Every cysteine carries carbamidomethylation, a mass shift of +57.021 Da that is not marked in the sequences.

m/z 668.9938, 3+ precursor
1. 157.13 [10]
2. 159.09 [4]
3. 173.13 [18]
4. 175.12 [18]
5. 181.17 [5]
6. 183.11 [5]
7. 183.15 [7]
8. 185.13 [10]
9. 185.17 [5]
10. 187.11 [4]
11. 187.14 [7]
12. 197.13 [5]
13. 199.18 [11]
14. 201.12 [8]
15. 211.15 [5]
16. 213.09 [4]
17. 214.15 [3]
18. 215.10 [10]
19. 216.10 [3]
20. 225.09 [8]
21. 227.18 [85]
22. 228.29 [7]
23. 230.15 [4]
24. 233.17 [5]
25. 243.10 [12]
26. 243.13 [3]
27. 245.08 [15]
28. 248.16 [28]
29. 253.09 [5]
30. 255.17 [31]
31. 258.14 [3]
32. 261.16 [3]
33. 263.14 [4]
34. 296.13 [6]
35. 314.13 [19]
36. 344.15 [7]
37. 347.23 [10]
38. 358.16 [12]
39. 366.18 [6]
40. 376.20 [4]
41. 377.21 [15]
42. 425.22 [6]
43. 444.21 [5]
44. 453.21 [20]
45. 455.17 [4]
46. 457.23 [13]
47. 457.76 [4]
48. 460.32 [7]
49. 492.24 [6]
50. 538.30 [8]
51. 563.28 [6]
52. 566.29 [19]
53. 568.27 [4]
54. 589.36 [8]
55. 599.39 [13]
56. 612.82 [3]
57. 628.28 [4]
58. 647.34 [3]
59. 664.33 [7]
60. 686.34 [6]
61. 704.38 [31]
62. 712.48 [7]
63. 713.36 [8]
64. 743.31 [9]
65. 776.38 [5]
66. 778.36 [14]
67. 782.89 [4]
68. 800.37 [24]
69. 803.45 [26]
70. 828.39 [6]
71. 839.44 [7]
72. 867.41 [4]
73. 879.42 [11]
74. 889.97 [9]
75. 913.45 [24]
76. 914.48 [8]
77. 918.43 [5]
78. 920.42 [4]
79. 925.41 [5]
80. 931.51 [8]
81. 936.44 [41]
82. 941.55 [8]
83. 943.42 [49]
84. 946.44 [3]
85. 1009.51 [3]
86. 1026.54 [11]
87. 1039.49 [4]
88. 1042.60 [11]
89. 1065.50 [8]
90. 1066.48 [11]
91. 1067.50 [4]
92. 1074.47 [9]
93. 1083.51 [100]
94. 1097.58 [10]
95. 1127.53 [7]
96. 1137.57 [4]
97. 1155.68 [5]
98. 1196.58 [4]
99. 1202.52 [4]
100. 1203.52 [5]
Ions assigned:
m/z 943.42: b8
m/z 704.38: y6
m/z 248.16: y2
m/z 803.45: y7
m/z 453.21: b4
m/z 566.29: b5
m/z 173.13: a2
m/z 457.23: int. VDEL
m/z 358.16: int. DEL
m/z 347.23: y3
m/z 1074.47: b9
m/z 914.48: y8-NH3
m/z 201.12: b2
m/z 589.36: y5
m/z 538.30: a5
m/z 931.51: y8
m/z 713.36: b6
m/z 344.15: int. VDE
m/z 460.32: y4
m/z 828.39: b7
m/z 425.22: a4
m/z 366.18: int. IDH
m/z 925.41: b8-H2O
m/z 1203.52: b10 iso1
m/z 183.11: b2-H2O
m/z 230.15: y2-H2O
m/z 1202.52: b10
Match: SIDHIFDDMQVDELVTK (confidence 99%)
Mods: none; Error: +4.3 ppm; Bonds covered: 13 of 16; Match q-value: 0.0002; Protein: Dolichyl-diphosphooligosaccharide--protein glycosyltransferase subunit 1 (A0A8R1WP08); Protein's organism: Bombyx mori; Precursor neutral mass: 2003.960 Da; Residues whose order the peaks leave open: S1-I2, D3-H4, T16-K17

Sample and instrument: Sample species: Bombyx mori. Sample conditions: material: whole animal; time: pupa, day 3 post-pupation; stage: pupa. The enzyme used for digestion was trypsin. Acquisition details: instrument Orbitrap Exploris 480, fragmentation HCD.